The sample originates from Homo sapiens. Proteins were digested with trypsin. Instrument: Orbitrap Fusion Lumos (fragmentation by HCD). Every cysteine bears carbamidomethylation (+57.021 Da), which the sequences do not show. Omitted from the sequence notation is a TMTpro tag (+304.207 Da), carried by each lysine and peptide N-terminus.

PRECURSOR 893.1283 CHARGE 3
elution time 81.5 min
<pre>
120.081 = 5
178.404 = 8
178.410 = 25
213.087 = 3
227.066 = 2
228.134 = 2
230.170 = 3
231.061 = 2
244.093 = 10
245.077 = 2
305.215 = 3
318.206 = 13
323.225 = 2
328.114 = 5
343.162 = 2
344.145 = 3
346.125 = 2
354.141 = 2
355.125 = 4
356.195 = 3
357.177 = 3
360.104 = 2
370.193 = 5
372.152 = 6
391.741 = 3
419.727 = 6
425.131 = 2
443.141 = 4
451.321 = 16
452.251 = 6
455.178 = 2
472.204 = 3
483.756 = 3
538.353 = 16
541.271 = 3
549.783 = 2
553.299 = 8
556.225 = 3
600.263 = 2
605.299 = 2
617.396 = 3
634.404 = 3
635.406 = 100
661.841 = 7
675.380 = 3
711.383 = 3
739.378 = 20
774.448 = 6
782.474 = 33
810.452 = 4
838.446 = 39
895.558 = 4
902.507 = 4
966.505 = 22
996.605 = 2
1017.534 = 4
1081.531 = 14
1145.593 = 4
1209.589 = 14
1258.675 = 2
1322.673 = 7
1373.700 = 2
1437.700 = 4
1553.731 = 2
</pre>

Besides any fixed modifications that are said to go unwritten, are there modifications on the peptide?
Yes; oxidation on M1.

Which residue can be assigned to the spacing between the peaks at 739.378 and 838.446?
The match is valine (V): gap 99.068, residue mass 99.068.

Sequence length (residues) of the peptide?
A total of 17 residues.

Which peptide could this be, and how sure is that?
- M[Oxidation]TWVQDQLDDETLFPSK: secure, 99%

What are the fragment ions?
ion	m/z
immonium F	120.081
internal-DE-H2O	227.066
internal-VQ	228.134
internal-DD	231.061
internal-QD	244.093
internal-DE	245.077
cleaved tag	305.215
y3²⁺	318.206
internal-DET-H2O	328.114
internal-VQD	343.162
internal-LDD	344.145
internal-DET	346.125
internal-DQL	357.177
internal-DDE	360.104
internal-QDQ	372.152
y4²⁺	391.741
y1	451.321
b1	452.251
internal-DQLD	472.204
y2	538.353
b2	553.299
y3-H2O	617.396
y3	635.406
b3-CH4SO	675.380
a3	711.383
b3	739.378
b4-CH4SO	774.448
y4	782.474
a4	810.452
b4	838.446
y5	895.558
b5-CH4SO	902.507
b5	966.505
y6	996.605
b6-CH4SO	1017.534
b6	1081.531
b7-CH4SO	1145.593
b7	1209.589
b8-CH4SO	1258.675
b8	1322.673
b9-CH4SO	1373.700
b9	1437.700

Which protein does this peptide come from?
MOB kinase activator 1A (MOB1A, Q9H8S9), residues 119 to 135; it is shared, with other genes numbering 1.

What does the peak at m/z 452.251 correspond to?
The signal at m/z 452.251 corresponds to b1, namely the first residue (M), charge 1+.